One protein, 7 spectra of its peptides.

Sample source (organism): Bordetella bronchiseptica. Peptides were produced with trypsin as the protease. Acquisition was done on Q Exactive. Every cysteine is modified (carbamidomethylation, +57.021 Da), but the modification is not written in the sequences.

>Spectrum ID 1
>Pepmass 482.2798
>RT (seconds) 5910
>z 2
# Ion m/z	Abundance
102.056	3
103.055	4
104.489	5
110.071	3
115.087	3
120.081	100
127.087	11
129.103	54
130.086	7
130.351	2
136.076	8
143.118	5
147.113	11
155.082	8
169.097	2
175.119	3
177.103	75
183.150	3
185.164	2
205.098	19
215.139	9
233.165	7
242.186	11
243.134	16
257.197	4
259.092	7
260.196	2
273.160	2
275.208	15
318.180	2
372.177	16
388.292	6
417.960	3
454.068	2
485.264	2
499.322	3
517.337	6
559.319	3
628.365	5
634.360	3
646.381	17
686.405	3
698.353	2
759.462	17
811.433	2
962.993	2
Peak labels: 102.056 Imm-E | 120.081 Imm-F | 129.103 y1-H2O | 130.086 y1-NH3 | 147.113 y1 | 177.103 a2 | 205.098 b2 | 215.139 internal LE-CO | 242.186 internal LK | 243.134 internal LE | 257.197 y2-H2O | 259.092 internal EE | 275.208 y2 | 318.180 b3 | 372.177 internal LEE | 388.292 y3 | 485.264 internal LEEL | 499.322 y4-H2O | 517.337 y4 | 628.365 y5-H2O | 646.381 y5 | 759.462 y6
Candidates, best first:
1) GFLEELKK [high, 99%]

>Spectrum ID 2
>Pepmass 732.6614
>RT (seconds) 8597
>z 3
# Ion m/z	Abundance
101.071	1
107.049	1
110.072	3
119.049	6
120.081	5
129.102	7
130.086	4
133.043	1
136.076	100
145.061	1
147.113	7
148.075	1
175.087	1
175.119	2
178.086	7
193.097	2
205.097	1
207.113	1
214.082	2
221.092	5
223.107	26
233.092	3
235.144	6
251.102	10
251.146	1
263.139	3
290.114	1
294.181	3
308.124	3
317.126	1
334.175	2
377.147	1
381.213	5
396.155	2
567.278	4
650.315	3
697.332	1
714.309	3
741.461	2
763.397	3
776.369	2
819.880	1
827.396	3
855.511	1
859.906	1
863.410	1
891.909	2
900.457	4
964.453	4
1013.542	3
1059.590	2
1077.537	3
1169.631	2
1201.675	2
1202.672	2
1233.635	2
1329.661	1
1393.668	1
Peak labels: 110.072 Imm-H | 120.081 Imm-F | 129.102 y1-H2O | 130.086 y1-NH3 | 133.043 Imm-C(cam) | 136.076 Imm-Y | 145.061 internal GS | 147.113 y1 | 193.097 internal YG-CO | 221.092 internal YG | 223.107 a2 | 233.092 b2-H2O | 251.102 b2 | 290.114 internal SYG-H2O | 294.181 y2 | 308.124 internal SYG | 317.126 internal CGV | 381.213 y3 | 396.155 b3-H2O | 567.278 y5 | 650.315 y6-CH4SO | 697.332 y12²⁺ | 714.309 y6 | 763.397 y7-CH4SO | 776.369 y14²⁺ | 819.880 y15²⁺ | 827.396 y7 | 859.906 y17-CH4SO²⁺ | 891.909 y17²⁺ | 900.457 y8-CH4SO | 964.453 y8 | 1013.542 y9-CH4SO | 1077.537 y9 | 1169.631 y11-CH4SO | 1233.635 y11 | 1329.661 y12-CH4SO | 1393.668 y12
Candidates, best first:
1) YSYGSSGTCGVLHLM(+15.99)GESFK [high, 99%]

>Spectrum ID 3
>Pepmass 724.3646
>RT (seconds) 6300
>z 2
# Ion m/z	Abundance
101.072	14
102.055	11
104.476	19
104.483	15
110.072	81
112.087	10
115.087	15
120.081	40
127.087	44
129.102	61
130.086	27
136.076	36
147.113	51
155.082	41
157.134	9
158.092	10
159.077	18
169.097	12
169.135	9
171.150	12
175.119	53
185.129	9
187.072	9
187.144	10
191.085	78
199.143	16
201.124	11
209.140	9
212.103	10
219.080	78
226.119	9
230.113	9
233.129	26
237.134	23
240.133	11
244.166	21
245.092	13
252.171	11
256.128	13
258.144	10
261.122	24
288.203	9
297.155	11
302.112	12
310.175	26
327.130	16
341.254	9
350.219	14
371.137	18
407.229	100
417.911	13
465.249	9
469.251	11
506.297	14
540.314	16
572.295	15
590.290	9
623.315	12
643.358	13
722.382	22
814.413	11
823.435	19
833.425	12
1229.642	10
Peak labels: 110.072 Imm-H | 129.102 y1-H2O | 130.086 y1-NH3 | 136.076 Imm-Y | 147.113 y1 | 155.082 b2-CH4SO | 191.085 a2 | 212.103 internal ATG-H2O | 219.080 b2 | 230.113 internal ATG | 256.128 b3-CH4SO | 310.175 y2 | 350.219 internal IVH | 407.229 y3 | 465.249 internal DIVH | 506.297 y4 | 643.358 y5 | 1229.642 y11
Candidates, best first:
1) M(+15.99)ATGTDIVHVPYK [high, 99%]

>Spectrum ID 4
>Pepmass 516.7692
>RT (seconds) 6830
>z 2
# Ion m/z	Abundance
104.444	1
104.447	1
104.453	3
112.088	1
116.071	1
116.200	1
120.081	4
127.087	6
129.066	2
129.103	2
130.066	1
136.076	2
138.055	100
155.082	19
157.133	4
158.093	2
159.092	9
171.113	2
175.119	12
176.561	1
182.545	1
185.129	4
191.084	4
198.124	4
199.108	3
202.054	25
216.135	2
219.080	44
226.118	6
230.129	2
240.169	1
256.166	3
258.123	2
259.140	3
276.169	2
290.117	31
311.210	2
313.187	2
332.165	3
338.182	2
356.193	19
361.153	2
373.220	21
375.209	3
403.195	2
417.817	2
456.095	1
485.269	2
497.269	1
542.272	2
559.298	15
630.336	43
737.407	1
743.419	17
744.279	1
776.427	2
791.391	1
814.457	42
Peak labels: 112.088 Imm-R-NH3 | 155.082 b2-CH4SO | 157.133 internal AI-CO | 158.093 y1-NH3 | 159.092 Imm-W | 171.113 internal PT-CO | 175.119 y1 | 185.129 internal AI | 191.084 a2 | 199.108 internal PT | 219.080 b2 | 226.118 b3-CH4SO | 230.129 internal AW-CO | 256.166 internal AIA | 258.123 internal AW | 259.140 y2-NH3 | 276.169 y2 | 290.117 b3 | 332.165 internal M(+15.99)AI | 356.193 y3-NH3 | 373.220 y3 | 542.272 y4-NH3 | 559.298 y4 | 630.336 y5 | 743.419 y6 | 814.457 y7
Candidates, best first:
1) AM(+15.99)AIAWPTR [high, 99%]

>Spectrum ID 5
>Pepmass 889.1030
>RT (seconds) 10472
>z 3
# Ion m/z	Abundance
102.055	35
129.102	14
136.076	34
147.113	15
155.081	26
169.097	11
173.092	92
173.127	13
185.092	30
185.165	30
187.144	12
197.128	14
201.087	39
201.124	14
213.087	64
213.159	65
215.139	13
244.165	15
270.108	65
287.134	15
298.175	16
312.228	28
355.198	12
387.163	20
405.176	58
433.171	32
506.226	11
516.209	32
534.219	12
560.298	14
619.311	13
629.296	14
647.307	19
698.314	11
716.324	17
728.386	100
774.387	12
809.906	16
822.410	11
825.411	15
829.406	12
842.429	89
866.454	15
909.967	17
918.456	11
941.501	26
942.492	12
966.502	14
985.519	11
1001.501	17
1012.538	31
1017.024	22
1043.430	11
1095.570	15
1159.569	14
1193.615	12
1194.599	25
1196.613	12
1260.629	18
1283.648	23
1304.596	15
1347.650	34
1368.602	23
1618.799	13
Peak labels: 102.055 Imm-E | 129.102 y1-H2O | 136.076 Imm-Y | 147.113 y1 | 169.097 internal PA | 173.092 a2 | 173.127 internal LS-CO | 185.092 internal PD-CO | 187.144 internal TL-CO | 197.128 internal TL-H2O | 201.087 b2 | 201.124 internal LS | 213.087 internal PD | 215.139 internal TL | 244.165 y2 | 270.108 internal PDG | 433.171 internal PDGY | 534.219 internal PDGYT | 560.298 y4 | 647.307 internal PDGYTL | 728.386 y6 | 774.387 y14²⁺ | 809.906 y15²⁺ | 822.410 y23³⁺ | 825.411 y7-NH3 | 842.429 y7 | 866.454 y16²⁺ | 909.967 y17²⁺ | 941.501 y8 | 966.502 y18²⁺ | 1012.538 y9 | 1017.024 y19²⁺ | 1095.570 y10-CH4SO | 1159.569 y10 | 1196.613 y11-CH4SO | 1260.629 y11 | 1283.648 y12-CH4SO | 1347.650 y12 | 1618.799 y15
Candidates, best first:
1) AEPDGYTLSIATVSTM(+15.99)AVNPACRPK [high, 99%]

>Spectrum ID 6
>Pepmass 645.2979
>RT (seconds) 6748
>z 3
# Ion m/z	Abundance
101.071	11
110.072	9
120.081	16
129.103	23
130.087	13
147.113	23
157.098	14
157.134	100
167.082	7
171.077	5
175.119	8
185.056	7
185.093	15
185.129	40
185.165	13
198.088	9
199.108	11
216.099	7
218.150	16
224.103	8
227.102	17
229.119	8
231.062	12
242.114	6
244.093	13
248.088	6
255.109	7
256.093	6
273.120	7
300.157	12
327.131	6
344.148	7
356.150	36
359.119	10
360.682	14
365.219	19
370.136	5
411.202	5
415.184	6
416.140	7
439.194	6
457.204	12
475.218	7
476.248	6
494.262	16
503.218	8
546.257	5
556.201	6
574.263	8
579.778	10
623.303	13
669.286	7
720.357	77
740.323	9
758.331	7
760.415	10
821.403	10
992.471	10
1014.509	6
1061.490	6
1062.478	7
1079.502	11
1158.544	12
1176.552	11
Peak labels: 101.071 Imm-Q | 120.081 Imm-F | 129.103 y1-H2O | 130.087 y1-NH3 | 147.113 y1 | 157.098 internal PS-CO | 157.134 a2 | 167.082 internal PS-H2O | 185.093 internal PS | 185.129 b2 | 198.088 internal NT-H2O | 199.108 internal TP | 216.099 internal NT | 218.150 y2 | 224.103 internal PSG-H2O | 227.102 internal PE | 229.119 internal LD | 231.062 internal DD | 242.114 internal PSG | 244.093 internal DQ | 255.109 internal QGS-H2O | 273.120 internal QGS | 300.157 b3 | 344.148 internal LDD | 359.119 internal DDQ | 360.682 y6²⁺ | 365.219 y3 | 411.202 y7²⁺ | 415.184 b4 | 416.140 internal DDQG | 457.204 internal PSGNT | 476.248 y4-H2O | 494.262 y4 | 503.218 internal PEEF | 579.778 y11-H2O²⁺ | 623.303 y5 | 669.286 b7-H2O | 720.357 y6 | 740.323 b8-H2O | 758.331 b8 | 821.403 y7 | 992.471 y9 | 1061.490 y10-H2O | 1062.478 y10-NH3 | 1079.502 y10 | 1158.544 y11-H2O | 1176.552 y11
Candidates, best first:
1) ALDDQGSAPSGNTPEEFAK [high, 99%]

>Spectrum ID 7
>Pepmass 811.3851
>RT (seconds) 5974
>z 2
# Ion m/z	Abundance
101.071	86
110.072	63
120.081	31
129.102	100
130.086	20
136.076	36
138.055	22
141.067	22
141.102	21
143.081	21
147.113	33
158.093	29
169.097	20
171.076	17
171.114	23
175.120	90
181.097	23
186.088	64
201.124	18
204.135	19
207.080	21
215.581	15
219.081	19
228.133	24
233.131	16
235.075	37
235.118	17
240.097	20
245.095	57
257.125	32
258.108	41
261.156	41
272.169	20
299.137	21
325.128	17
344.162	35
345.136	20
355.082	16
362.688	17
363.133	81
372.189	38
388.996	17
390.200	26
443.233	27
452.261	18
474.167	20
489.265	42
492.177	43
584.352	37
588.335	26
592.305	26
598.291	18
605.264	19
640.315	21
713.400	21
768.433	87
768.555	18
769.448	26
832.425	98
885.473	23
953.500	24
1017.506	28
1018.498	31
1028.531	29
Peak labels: 101.071 Imm-Q | 129.102 y1-H2O | 130.086 y1-NH3 | 147.113 y1 | 171.076 b2-CH4SO | 207.080 a2 | 235.075 b2 | 261.156 y2 | 299.137 b3-CH4SO | 344.162 internal PM(+15.99)V | 363.133 b3 | 372.189 y3-H2O | 390.200 y3 | 443.233 internal PM(+15.99)VV | 474.167 b4-H2O | 489.265 y4 | 492.177 b4 | 588.335 y5 | 605.264 b5 | 832.425 y7 | 1017.506 y9
Candidates, best first:
1) M(+15.99)SQELGQPM(+15.99)VVENK [high, 99%]

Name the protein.
Tripartite tricarboxylate transporter family receptor (L490_3873, A0ABR4RAC9).

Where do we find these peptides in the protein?
MSQELGQPMVVENK (57-70), AEPDGYTLSIATVSTMAVNPACRPK (85-109), GFLEELKK (145-152), YSYGSSGTCGVLHLMGESFK (157-176), MATGTDIVHVPYK (177-189), AMAIAWPTR (224-232), ALDDQGSAPSGNTPEEFAK (288-306).

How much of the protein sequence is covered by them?
108 of 327 residues, which is 33%.